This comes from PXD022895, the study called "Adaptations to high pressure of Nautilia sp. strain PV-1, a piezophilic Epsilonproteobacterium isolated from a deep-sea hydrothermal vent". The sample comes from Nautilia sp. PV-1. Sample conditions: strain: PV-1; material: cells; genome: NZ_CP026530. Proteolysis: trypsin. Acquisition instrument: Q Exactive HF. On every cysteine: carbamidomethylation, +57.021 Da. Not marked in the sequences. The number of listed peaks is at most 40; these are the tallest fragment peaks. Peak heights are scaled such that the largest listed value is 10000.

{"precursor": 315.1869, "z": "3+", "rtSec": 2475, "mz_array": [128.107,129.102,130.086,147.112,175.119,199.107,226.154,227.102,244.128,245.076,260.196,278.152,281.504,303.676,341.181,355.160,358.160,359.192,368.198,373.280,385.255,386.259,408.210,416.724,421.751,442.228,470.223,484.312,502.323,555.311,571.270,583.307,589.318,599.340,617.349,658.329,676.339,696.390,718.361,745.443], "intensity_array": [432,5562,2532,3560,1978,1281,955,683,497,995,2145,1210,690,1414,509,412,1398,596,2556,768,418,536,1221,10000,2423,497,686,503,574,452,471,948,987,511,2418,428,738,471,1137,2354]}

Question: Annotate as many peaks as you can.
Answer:
mz,ion
147.112,y(1)
260.196,y(2)
373.280,y(3)
502.323,y(4)
617.349,y(5)
745.443,y(6)
421.751,y(7)²⁺
281.504,y(7)³⁺
199.107,b(2)
442.228,b(4)
571.270,b(5)
129.102,y(1)-H2O
130.086,y(1)-NH3
484.312,y(4)-H2O
599.340,y(5)-H2O
341.181,int. PKD
358.160,int. DEL
470.223,int. PKDE
583.307,int. PKDEL
696.390,int. PKDELL

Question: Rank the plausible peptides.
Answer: TPKDELLK, 99%